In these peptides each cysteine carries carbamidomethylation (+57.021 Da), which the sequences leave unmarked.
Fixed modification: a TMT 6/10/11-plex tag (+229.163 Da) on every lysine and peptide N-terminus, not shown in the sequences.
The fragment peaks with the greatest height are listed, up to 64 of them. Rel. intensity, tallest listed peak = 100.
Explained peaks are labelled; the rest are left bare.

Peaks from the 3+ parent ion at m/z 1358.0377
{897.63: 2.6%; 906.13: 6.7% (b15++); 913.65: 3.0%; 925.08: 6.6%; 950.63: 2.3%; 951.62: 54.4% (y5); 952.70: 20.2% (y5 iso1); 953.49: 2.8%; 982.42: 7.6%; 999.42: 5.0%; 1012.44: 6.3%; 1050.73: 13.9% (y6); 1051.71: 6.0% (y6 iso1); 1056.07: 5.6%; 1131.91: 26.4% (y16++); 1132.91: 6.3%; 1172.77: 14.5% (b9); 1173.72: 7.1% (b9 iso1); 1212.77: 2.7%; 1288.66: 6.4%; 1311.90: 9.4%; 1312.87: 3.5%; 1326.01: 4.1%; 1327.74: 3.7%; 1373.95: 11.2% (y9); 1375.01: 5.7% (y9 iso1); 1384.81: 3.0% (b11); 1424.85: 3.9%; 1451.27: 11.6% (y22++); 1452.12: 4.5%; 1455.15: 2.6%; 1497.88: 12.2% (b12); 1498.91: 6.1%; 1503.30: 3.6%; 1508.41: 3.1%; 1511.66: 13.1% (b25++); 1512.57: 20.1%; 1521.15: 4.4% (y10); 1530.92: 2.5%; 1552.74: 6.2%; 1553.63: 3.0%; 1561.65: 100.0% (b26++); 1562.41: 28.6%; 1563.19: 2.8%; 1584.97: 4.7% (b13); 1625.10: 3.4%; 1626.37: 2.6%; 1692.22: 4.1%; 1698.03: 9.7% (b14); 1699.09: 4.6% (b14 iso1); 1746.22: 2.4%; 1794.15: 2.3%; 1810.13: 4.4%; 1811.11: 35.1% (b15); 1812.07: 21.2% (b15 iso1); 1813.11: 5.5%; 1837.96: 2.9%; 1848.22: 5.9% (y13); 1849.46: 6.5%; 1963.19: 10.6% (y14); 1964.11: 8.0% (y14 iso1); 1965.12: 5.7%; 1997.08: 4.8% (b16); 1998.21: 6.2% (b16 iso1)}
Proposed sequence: AVAQDNTENPDLSIIWIDPDDFPLLVPYWEK
Est. probability: 90%
Bonds covered: 13 of 30; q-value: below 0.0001; Source protein: Calsequestrin-1 (Casq1, O09165); Residues: 305-335; Neutral mass: 4071.091 Da; Order not shown by the fragments: A1-N9, P10-D11, P19-D21, P23-L25, P27-K31

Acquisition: This one is from Mus musculus. The sample: strain: C57BL/6 background; material: tibialis anterior muscle; health: mixed: healthy and Duchenne muscular dystrophy models; time: 16 weeks of age; multiplexed genotypes: wild type, mdx, mdx52 (3 mice each). Cleavage enzyme: trypsin. Fragmentation: CID; instrument: Q Exactive. Low-resolution MS/MS; allow 0.5 m/z on fragment masses.